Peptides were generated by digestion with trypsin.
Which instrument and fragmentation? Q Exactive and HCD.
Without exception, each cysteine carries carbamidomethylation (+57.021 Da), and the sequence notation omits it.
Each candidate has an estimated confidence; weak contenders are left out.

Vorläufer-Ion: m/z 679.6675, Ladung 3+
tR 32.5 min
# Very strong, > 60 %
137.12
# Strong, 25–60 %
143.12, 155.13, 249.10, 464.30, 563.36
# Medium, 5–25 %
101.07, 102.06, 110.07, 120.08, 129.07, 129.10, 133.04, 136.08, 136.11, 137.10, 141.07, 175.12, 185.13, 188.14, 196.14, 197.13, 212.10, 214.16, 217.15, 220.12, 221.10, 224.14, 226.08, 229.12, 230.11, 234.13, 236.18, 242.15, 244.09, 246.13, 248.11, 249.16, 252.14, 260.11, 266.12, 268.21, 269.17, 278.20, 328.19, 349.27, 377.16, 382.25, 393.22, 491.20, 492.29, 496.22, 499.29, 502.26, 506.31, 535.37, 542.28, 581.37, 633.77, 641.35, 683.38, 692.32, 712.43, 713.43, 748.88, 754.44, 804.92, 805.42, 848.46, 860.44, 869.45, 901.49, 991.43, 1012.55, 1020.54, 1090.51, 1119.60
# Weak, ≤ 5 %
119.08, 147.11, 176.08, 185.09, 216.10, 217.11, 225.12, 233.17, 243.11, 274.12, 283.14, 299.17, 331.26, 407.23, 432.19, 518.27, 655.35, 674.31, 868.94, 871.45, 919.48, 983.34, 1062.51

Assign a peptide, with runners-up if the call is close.
QHQNTM[+15.9949]EDK[+8.0142]FIVCLNK[+8.0142] (prob. 99%)

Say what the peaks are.
  155.13 y1
  269.17 y2
  382.25 y3
  542.28 y4
  641.35 y5
  754.44 y6
  901.49 y7
  266.12 b2
  137.12 y1-18
  252.14 y2-17
  248.11 b2-18
  249.10 b2-17
  377.16 b3-17
  491.20 b4-17
  983.34 b8-17
  633.77 b10-17^2
  101.07 a1
  102.06 imm E
  110.07 imm H
  120.08 imm F
  133.04 imm C(cam)

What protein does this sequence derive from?
DNA-dependent protein kinase catalytic subunit (PRKDC, P78527), residues 2351 to 2366.

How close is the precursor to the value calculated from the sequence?
m/z (calc) = 679.6670; error = +0.8 ppm.

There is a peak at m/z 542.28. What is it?
m/z 542.28: y4, the last 4 residues (CLNK), charge 1+.

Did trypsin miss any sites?
The peptide contains none.